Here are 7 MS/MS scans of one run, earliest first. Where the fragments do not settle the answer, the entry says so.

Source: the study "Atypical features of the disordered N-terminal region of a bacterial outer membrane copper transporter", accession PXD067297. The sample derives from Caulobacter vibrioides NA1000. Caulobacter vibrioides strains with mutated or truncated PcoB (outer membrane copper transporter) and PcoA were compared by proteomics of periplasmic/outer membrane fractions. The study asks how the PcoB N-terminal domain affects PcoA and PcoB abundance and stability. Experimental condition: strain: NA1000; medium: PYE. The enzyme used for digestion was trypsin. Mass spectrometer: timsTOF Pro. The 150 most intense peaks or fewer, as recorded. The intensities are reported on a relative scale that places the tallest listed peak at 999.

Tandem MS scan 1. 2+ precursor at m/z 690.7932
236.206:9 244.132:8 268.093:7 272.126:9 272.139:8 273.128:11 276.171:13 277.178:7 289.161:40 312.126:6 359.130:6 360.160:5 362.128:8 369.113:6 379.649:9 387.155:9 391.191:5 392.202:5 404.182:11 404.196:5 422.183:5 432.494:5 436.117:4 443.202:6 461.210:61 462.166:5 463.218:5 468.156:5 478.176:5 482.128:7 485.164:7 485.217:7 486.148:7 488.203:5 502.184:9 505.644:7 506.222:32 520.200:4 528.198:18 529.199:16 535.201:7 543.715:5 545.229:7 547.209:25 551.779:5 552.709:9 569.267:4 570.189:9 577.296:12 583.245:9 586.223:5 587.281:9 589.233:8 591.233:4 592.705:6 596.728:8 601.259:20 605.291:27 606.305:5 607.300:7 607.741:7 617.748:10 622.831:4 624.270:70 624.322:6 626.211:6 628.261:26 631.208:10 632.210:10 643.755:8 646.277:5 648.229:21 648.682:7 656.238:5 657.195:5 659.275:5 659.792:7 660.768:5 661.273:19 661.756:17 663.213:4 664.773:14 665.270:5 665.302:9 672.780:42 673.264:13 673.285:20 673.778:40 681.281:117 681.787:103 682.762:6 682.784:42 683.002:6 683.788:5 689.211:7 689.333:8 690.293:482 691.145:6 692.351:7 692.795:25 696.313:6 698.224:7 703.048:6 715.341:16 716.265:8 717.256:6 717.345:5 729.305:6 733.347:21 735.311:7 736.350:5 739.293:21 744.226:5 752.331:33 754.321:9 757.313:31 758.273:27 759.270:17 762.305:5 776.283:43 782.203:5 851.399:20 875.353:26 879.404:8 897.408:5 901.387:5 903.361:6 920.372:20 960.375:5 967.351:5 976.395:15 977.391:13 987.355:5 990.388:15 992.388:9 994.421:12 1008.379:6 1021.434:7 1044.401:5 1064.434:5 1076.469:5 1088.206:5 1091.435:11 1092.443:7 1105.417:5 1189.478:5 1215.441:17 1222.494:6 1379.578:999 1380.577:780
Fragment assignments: no assignments
ID: none found

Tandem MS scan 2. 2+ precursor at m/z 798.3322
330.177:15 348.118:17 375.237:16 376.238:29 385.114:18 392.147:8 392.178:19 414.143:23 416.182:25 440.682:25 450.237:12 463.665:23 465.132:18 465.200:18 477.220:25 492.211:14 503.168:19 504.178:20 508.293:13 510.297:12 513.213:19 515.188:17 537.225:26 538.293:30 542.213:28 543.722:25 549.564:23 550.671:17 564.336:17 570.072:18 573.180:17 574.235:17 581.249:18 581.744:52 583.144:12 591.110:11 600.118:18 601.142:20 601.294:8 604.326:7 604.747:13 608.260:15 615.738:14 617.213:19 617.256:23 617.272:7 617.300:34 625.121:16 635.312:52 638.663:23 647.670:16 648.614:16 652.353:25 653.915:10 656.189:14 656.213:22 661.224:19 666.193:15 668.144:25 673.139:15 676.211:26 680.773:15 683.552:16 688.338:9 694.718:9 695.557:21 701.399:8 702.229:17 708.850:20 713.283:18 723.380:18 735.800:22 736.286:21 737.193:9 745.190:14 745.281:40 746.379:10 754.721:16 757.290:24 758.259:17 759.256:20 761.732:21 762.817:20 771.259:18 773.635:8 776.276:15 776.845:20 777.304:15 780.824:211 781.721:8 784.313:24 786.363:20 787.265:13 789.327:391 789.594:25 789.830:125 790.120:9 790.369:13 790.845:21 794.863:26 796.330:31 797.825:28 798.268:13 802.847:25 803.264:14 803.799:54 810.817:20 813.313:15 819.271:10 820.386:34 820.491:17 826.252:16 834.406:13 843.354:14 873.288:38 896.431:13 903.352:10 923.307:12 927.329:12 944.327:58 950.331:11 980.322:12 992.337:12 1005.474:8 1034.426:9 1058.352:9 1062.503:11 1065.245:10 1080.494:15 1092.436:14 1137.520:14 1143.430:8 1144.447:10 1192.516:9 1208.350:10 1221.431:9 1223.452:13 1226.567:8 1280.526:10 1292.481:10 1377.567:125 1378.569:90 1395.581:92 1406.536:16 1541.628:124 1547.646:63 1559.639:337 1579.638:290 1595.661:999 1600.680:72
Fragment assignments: no assignments
ID: no reliable match

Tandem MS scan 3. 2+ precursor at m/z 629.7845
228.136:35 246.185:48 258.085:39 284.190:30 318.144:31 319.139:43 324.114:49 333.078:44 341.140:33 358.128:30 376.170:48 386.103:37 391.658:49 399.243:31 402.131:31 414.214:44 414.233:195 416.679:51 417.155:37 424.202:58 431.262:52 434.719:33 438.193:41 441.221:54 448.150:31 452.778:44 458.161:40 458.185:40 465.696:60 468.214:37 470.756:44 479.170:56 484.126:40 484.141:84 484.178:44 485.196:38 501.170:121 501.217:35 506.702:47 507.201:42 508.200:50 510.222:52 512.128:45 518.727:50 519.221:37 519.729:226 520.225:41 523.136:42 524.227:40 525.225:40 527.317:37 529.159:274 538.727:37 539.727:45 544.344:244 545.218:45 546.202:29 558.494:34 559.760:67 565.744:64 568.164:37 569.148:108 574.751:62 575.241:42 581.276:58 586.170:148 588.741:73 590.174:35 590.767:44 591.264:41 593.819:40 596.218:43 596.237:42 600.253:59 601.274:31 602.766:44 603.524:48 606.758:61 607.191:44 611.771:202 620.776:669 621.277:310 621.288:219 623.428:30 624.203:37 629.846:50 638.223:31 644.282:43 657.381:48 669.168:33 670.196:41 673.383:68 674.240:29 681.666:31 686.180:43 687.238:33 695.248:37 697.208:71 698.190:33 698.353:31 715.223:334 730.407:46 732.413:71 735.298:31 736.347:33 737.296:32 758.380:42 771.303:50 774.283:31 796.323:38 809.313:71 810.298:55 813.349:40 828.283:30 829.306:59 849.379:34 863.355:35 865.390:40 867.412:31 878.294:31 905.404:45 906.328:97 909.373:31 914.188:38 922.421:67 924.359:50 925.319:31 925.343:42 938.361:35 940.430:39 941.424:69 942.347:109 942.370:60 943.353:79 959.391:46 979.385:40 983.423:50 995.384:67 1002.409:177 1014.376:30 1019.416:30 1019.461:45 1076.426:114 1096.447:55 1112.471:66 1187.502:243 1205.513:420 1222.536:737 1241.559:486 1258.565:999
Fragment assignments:
- y2, 246.19
- y4, 431.26
- y5, 544.34
- y6, 673.38
- y7, 730.41
- y9, 940.43
- y11(2+), 601.27
- b3, 319.14
- b5, 529.16
- b7, 715.22
- b9, 942.35
- b11, 1112.47
- y4-17, 414.23
- y5-17, 527.32
- y8-18, 865.39
- y9-18, 922.42
- y10-18(2+), 518.73
- y10-17(2+), 519.22
- b5-17, 512.13
- b6-18, 568.16
- b6-17, 569.15
- b7-18, 697.21
- b7-17, 698.19
- b8-18, 810.30
- b9-18, 924.36
- b9-17, 925.34
- b10-18, 995.38
- precursor-18(2+), 620.78
- precursor, 1258.57
- precursor-18(2+) 13C, 621.28
- b9 13C, 943.35
ID: GFNGEGEINAVK plus an aluminium ion in place of three protons (+23.958 Da), site not determined
ID confidence: 0.90

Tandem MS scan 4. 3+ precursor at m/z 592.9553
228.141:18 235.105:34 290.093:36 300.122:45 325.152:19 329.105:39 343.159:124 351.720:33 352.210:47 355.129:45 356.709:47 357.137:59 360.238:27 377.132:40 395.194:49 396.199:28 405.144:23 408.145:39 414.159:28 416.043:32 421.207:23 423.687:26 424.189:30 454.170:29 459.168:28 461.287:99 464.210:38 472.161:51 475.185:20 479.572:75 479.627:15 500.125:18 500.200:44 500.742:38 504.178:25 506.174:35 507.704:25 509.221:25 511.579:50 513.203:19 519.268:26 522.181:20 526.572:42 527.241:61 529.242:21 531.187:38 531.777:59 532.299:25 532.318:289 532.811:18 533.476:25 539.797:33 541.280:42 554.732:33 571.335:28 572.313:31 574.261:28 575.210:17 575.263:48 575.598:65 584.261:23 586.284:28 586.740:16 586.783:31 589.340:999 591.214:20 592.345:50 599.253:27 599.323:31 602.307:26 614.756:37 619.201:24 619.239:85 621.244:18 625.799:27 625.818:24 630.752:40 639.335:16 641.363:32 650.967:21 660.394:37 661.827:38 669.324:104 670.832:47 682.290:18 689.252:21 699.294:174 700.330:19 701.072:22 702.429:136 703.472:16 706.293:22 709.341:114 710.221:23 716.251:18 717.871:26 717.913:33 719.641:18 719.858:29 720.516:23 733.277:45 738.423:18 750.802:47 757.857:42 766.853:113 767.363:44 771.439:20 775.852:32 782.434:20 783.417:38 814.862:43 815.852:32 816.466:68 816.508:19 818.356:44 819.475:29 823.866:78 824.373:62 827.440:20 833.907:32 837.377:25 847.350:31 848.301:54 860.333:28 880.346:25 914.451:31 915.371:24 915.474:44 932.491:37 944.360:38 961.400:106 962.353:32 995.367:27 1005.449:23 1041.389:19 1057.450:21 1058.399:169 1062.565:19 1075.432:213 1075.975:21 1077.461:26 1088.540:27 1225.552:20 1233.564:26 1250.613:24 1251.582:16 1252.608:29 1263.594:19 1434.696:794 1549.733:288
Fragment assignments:
- y2, 360.24
- y3, 461.29
- y4, 532.32
- y5, 589.34
- y6, 702.43
- y6(2+), 351.72
- y7, 816.47
- y11, 1250.61
- y11(2+), 625.80
- y12(2+), 669.32
- y13, 1434.70
- y14, 1549.73
- b3, 343.16
- b5, 527.24
- b6, 584.26
- b7, 699.29
- b9, 961.40
- b10, 1075.43
- y5-18, 571.34
- y5-17, 572.31
- y8-17, 914.45
- y11-17, 1233.56
- y13-17(2+), 709.34
- y14-17(2+), 766.85
- y15-17(2+), 823.87
- b3-18, 325.15
- b9-17, 944.36
- b10-17, 1058.40
- int(NDPS), 414.16
- int(PSGDFD), 619.24
- y15-17(2+) 13C, 824.37
ID: LNDPSGDFDNLGATK[Carbamidomethyl]R
ID confidence: 0.75

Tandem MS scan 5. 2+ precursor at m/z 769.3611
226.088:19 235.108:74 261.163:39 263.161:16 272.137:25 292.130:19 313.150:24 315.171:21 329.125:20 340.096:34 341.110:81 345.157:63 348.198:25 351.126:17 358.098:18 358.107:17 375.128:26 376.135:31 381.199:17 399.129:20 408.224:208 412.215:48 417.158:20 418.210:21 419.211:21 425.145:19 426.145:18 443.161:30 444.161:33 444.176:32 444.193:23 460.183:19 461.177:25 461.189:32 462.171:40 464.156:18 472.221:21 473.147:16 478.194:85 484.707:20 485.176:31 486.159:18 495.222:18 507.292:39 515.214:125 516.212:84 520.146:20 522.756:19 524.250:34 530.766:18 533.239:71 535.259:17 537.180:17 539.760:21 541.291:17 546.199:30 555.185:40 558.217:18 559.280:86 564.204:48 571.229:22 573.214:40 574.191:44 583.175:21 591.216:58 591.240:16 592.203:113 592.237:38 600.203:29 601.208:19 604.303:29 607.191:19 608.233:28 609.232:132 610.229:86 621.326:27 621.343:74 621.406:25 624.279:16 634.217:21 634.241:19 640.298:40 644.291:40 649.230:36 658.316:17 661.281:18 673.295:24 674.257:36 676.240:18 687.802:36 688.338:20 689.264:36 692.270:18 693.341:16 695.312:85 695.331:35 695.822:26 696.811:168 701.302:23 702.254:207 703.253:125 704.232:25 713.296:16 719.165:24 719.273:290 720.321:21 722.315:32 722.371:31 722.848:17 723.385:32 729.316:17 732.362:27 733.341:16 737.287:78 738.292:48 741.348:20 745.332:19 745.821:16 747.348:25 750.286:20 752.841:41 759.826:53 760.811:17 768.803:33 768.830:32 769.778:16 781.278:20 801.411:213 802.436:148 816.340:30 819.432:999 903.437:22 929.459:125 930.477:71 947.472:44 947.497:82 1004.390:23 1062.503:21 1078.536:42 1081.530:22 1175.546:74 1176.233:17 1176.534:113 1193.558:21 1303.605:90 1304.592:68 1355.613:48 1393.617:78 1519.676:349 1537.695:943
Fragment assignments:
- y4, 408.22
- y5, 507.29
- y6, 621.34
- y7, 722.37
- y8, 819.43
- y9, 947.50
- y10, 1078.54
- y10(2+), 539.76
- y11, 1193.56
- b3, 345.16
- b4, 460.18
- b5, 591.22
- b6, 719.27
- b7, 816.34
- y6-17, 604.30
- y8-18, 801.41
- y9-17, 930.48
- y10-18(2+), 530.77
- y11-18, 1175.55
- y11-17, 1176.53
- y12-18, 1303.61
- y12-17, 1304.59
- b4-17, 443.16
- b5-18, 573.21
- b5-17, 574.19
- b6-17, 702.25
- int(PTN), 313.15
- int(PTNV), 412.22
- int(NVFG), 418.21
- b6-17 13C, 703.25
ID: FS[Dehydrated]QDMQPTNVFGGK
ID confidence: 0.45
Could also be: FSQD[Dehydrated]MQPTNVFGGK (0.40)
The peaks do not settle the modification site.

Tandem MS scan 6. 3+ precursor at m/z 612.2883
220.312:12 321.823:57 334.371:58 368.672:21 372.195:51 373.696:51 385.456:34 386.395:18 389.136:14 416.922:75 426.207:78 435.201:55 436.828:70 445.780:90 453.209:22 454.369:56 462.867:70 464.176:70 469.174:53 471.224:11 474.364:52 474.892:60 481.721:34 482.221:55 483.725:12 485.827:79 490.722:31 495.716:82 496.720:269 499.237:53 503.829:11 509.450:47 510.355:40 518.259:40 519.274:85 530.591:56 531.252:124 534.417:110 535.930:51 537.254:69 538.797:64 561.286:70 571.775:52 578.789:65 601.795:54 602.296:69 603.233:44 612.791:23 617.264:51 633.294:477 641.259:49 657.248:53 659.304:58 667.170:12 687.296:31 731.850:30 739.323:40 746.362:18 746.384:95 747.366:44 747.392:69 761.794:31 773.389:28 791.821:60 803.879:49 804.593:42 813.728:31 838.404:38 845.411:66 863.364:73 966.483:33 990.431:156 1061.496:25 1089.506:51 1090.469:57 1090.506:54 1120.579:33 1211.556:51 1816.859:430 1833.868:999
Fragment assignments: no assignments
ID: no reliable match

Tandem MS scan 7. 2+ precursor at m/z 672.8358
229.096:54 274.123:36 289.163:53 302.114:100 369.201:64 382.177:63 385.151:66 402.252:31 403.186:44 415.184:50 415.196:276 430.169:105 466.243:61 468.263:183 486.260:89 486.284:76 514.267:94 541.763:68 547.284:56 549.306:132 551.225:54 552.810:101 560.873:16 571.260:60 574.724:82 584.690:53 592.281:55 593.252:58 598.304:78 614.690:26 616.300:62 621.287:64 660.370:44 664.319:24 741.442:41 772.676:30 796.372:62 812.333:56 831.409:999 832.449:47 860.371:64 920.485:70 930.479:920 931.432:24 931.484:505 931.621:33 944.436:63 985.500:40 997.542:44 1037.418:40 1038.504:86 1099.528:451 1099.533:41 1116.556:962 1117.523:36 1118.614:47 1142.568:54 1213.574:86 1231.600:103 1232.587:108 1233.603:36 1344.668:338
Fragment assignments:
- y2, 289.16
- y3, 402.25
- y4, 549.31
- y7, 831.41
- y8, 930.48
- y9, 1116.56
- y10, 1231.60
- y10(2+), 616.30
- b3, 415.20
- b4, 514.27
- b7, 796.37
- y9-17, 1099.53
- y10-18, 1213.57
- b9-18, 1038.50
- precursor-17(2+), 664.32
- precursor, 1344.67
- int(DW), 302.11
- y8 13C, 931.48
ID: IDWVD[Dehydrated]GQFLNR
ID confidence: 0.85
Chemical formula: C62H89N17O17
Calculated monoisotopic mass: 1343.6622 Da